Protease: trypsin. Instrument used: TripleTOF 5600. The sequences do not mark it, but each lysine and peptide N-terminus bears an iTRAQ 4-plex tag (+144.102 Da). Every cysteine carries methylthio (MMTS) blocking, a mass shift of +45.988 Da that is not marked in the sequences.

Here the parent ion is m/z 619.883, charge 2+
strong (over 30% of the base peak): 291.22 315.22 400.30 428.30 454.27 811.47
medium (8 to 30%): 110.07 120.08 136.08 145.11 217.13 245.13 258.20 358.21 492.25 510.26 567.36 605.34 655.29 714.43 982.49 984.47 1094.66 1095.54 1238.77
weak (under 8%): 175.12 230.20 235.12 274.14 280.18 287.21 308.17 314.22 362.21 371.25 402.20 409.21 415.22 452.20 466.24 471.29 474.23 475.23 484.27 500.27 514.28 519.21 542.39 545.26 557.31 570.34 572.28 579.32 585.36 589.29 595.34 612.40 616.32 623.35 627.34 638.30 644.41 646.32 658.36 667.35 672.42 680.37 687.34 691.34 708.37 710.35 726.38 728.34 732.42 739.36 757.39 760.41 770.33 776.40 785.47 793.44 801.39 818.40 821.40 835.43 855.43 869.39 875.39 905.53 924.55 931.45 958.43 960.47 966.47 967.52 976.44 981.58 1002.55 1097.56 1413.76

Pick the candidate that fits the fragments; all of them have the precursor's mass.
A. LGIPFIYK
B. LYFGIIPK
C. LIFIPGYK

(A)
Matched b and y fragment ions: 11 for A, 3 for B and 4 for C.

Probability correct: 99%
Fragment assignments: 120.08 -> F immonium, 136.08 -> Y immonium, 245.13 -> int(PF), 258.20 -> b1, 291.22 -> y1, 315.22 -> b2, 358.21 -> int(IPF), 400.30 -> a3, 428.30 -> b3, 454.27 -> y2, 471.29 -> int(IPFI), 567.36 -> y3, 672.42 -> b5, 714.43 -> y4, 811.47 -> y5, 924.55 -> y6, 981.58 -> y7, 1238.77 -> p